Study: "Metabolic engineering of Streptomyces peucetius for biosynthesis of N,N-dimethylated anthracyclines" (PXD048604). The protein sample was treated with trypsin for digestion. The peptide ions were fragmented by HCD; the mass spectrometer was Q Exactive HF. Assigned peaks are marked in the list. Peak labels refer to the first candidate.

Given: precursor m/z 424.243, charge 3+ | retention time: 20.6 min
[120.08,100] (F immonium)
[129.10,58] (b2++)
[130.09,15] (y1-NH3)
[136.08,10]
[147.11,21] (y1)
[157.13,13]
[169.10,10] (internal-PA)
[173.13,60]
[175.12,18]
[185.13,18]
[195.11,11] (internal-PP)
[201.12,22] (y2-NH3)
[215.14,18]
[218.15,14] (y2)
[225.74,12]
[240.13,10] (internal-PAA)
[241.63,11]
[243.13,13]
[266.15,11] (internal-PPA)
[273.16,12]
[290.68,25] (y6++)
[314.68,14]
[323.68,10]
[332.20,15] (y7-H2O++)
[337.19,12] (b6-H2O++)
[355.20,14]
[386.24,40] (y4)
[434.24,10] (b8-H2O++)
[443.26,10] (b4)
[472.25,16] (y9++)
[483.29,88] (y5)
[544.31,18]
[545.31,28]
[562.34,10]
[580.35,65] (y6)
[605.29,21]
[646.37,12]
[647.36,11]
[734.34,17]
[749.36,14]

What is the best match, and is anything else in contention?
KKADFTPPPAAK
Match probability: 99%

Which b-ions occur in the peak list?
b2 and b4.

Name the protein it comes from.
Cell division protein CrgA (crgA, A0ABY6IBR5), residues 8 to 19.

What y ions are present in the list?
y1, y2, y4, y5, y6 and y9.